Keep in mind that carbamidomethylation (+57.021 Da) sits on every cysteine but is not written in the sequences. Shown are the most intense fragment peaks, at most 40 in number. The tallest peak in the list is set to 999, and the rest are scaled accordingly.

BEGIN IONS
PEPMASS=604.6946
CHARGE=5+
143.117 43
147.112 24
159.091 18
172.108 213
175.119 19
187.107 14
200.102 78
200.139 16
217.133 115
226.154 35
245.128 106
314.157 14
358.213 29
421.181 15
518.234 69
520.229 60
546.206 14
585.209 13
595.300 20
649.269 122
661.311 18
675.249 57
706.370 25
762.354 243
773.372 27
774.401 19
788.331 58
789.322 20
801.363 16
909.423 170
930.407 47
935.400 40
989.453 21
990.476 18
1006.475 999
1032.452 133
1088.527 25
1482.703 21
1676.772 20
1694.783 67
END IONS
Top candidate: GLPPAHDPWEPKPDWAHTGSHSSEAGKK, probability 0.60
Precursor neutral mass: 3018.437 Da
Ions assigned:
143.117 a2
147.112 y1
159.091 W immonium
706.370 y7
1088.527 y11
1482.703 y14
1676.772 y16-H2O
1694.783 y16

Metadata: Species sampled: Homo sapiens. Sample conditions: material: kidney glomeruli (laser-microdissected, FFPE biopsy); clinical group: membranous nephropathy. Proteins were subjected to digestion with trypsin. Instrument = Q Exactive.